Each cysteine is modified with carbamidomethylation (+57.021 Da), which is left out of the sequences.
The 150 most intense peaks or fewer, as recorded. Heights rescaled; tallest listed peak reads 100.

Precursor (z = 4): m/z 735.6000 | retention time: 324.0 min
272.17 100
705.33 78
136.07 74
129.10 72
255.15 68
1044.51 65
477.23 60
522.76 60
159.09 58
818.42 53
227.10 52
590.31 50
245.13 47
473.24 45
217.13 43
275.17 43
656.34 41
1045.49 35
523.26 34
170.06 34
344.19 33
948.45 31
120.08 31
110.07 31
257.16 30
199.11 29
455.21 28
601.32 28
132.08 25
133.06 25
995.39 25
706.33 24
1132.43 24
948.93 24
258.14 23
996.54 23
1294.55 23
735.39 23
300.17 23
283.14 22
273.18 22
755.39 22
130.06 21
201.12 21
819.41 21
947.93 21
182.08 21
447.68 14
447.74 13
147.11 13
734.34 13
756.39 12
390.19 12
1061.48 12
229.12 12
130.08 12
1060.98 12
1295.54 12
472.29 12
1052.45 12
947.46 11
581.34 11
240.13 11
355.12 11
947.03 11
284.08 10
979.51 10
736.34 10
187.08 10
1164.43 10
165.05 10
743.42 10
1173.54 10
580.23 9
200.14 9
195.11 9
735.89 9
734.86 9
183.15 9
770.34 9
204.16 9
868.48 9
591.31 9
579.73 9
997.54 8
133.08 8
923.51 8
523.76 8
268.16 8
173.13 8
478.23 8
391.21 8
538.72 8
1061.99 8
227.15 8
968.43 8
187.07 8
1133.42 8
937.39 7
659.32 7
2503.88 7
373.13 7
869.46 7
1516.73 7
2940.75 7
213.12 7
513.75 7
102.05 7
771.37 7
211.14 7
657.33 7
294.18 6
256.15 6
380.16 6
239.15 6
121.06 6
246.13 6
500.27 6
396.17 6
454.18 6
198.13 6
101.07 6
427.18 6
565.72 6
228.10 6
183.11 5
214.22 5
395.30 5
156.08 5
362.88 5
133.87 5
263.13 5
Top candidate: WINAGHEEDELKPFVEPELDISDQK as its M+1 isotope
Match confidence: probable
Formula: C131H196N32O45
Backbone bonds with an ion: 14 of 24
Source protein: MAP/microtubule affinity-regulating kinase 3 (MARK3, P27448)
Protein positions: 306-330
Taxon: Homo sapiens
Precursor neutral mass: 2938.371 Da (M+1 peak)
Order not shown by the fragments: W1-I2, N3-E8, D9-L11, P13-V15
Labelled peaks: y1 (147.11); y2 (275.17); y3 (390.19); y4 (477.23); y5 (590.31); y6 (705.33); y7 (818.42); y8 (947.46); y9 (1044.51); y9(2+) (522.76); y10 (1173.54); y13 (1516.73); b2 (300.17); b8 (937.39); b11 (1294.55); b16(2+) (947.93); b18(2+) (1060.98); y1-H2O (129.10); y1-NH3 (130.08); y2-H2O (257.16); y2-NH3 (258.14); y3-NH3(2+) (187.08); y9-H2O(2+) (513.75); b7-NH3(2+) (396.17); b10-NH3 (1164.43); a2 (272.17); PFV internal (344.19); NAGH internal (380.16); VEPE internal (455.21); KPFV internal (472.29); PFVE internal (473.24); immonium Q (101.07); immonium E (102.05); immonium H (110.07); immonium F (120.08); immonium W (159.09); a2 iso1 (273.18); y4 iso1 (478.23); y9(2+) iso1 (523.26); y9(2+) iso2 (523.76); y5 iso1 (591.31); y6 iso1 (706.33); b18(2+) iso1 (1061.48); b18(2+) iso2 (1061.99); b11 iso1 (1295.54)

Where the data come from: The material is from Homo sapiens. The sample: extract: multidrug inhibitor bead kinase enrichment; method: 2 m monolithic silica-C18 column, Q Exactive. Enzyme used for proteolysis: trypsin. The peptide ions were fragmented by HCD.